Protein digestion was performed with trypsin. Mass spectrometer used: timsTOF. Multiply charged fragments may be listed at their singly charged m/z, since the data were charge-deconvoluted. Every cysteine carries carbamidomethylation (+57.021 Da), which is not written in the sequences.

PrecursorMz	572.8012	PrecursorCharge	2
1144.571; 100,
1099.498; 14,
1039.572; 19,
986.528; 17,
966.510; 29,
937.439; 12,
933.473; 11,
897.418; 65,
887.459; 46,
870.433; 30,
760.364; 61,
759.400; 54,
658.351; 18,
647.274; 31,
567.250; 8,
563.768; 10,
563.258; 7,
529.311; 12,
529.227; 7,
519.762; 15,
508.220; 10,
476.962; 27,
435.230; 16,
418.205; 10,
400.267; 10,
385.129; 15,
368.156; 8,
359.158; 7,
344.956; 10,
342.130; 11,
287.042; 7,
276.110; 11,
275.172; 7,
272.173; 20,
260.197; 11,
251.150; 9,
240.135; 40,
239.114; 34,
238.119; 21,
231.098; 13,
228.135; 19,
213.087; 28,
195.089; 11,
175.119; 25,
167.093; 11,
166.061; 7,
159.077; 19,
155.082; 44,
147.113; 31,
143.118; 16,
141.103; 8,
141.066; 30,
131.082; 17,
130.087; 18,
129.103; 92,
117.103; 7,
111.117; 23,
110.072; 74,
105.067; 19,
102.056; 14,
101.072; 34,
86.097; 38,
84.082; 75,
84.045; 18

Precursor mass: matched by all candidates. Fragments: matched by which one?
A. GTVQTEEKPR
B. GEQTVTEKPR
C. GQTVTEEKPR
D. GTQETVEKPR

The answer is A. Totals of matched b and y ions: 9 for A, 4 for B, 6 for C and 6 for D.

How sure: confident
Matched peaks:
mz,ion
84.082,imm K-NH3
759.400,y6
887.459,y7
240.135,b3-H2O
101.072,imm Q
141.066,b2-H2O
870.433,y7-NH3
175.119,y1
272.173,y2
159.077,b2
658.351,y5
84.045,imm E-H2O
131.082,a2
986.528,y8
435.230,y7-H2O²⁺
102.056,imm E
529.311,y4
400.267,y3
359.158,int(QTE)